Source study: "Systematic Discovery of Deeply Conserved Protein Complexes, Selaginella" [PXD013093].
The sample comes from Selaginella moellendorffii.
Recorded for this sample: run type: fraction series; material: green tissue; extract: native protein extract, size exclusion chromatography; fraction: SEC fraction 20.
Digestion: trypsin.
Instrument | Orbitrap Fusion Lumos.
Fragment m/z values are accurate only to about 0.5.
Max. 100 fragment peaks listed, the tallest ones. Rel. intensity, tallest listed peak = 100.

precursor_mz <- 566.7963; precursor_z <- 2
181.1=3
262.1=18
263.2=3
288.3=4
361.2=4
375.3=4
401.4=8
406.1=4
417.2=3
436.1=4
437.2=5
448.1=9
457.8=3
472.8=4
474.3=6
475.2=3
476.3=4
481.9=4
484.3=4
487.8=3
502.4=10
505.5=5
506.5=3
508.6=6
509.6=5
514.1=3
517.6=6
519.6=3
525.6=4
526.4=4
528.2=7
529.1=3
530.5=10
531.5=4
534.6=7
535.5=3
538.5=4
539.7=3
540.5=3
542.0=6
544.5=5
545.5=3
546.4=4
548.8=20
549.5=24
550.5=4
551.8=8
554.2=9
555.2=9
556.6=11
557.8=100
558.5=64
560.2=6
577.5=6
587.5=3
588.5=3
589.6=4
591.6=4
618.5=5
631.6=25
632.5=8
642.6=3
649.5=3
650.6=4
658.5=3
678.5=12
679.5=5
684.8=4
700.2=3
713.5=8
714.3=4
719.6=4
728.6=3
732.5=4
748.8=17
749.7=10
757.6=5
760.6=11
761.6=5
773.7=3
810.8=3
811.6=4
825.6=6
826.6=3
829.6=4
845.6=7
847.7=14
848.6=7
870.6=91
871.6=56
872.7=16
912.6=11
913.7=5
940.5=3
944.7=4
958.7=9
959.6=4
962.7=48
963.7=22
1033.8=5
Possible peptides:
- VADSETEILR 99%
Modified residues: none
Calculated mass: 1131.5772 Da
Share of listed intensity explained: 32%
Backbone bonds with an ion: 8 of 9
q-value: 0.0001
Protein match: ATP-binding cassette transporter, subfamily I, member 8, SmABCI8 (SmABCI8, D8SSJ7)
Residues: 31-40
Species: Selaginella moellendorffii
Identified fragments: 557.8 is p-H2O++; 962.7 is y8; 631.6 is y5; 963.7 is y8 13C; 847.7 is y7; 760.6 is y6; 502.4 is b5; 530.5 is y4; 958.7 is b9; 632.5 is y5 13C; 401.4 is y3; 845.6 is b8; 848.6 is y7 13C; 761.6 is y6 13C; 944.7 is y8-H2O; 531.5 is y4 13C; 288.3 is y2; 959.6 is b9 13C; 829.6 is y7-H2O; 732.5 is b7